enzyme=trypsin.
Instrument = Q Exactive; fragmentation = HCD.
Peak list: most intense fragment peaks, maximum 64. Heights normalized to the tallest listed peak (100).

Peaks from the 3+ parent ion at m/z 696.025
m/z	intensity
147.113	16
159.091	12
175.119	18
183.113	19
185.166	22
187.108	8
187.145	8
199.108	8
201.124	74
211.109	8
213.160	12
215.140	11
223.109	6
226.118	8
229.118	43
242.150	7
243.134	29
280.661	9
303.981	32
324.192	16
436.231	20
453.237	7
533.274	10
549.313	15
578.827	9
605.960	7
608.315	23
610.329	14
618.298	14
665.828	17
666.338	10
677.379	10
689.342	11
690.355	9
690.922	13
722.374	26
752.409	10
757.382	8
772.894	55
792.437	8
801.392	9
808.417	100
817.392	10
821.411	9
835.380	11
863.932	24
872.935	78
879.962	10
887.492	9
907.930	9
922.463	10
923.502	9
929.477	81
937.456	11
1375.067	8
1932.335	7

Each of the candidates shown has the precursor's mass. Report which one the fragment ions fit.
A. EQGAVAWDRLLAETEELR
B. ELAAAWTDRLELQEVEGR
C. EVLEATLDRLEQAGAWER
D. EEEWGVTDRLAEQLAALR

C, i.e. EVLEATLDRLEQAGAWER. Matched fragment ions of the b and y series: 1 for A, 3 for B, 12 for C and 1 for D.

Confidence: almost certain
Peak labels: {"imm. W": 159.091, "y1": 175.119, "int VL-CO": 185.166, "int TL-CO": 187.145, "a2": 201.124, "b2-H2O": 211.109, "int VL": 213.160, "int TL": 215.140, "b2": 229.118, "int LE": 243.134, "b3-H2O": 324.192, "b4-H2O": 453.237, "y10^2": 608.315, "y5": 618.298, "y11^2": 665.828, "y6": 689.342, "precursor-NH3^3": 690.355, "y12^2": 722.374, "y13^2": 772.894, "y14^2": 808.417, "y7": 817.392, "y15-H2O^2": 863.932, "y15^2": 872.935, "y16^2": 929.477}